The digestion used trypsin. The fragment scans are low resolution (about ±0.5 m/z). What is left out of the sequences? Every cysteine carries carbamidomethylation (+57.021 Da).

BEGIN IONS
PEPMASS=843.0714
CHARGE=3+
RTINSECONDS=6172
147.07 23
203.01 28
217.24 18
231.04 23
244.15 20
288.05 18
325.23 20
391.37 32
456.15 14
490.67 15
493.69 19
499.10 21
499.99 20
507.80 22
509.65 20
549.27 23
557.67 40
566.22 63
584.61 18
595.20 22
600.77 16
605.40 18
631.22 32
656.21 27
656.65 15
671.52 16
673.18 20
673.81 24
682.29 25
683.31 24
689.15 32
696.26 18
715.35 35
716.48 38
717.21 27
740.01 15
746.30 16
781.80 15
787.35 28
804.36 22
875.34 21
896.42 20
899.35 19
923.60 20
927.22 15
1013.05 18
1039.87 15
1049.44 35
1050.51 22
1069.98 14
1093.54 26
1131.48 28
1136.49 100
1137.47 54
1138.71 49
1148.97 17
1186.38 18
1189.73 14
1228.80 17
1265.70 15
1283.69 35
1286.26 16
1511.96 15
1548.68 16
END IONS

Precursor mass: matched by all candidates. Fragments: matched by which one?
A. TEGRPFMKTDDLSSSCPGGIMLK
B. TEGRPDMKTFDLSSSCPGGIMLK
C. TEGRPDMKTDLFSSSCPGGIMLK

Which one? C, TEGRPDMKTDLFSSSCPGGIMLK.

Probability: 0.99
Ion assignments: y1+ (147.07), a2+ (203.01), b2+ (231.04), b3+ (288.05), y3+ (391.37), b13+++ (493.69), b10++ (566.22), b6+ (656.21), b12++ (696.26), y7+ (715.35), b13++ (740.01), b7+ (787.35), y8+ (875.34), y10+ (1049.44), y10+ isotope (1050.51), b10+ (1131.48), y11+ (1136.49), y11+ isotope (1137.47), y21++ (1148.97), y12+ (1283.69), b14-NH3+ (1548.68)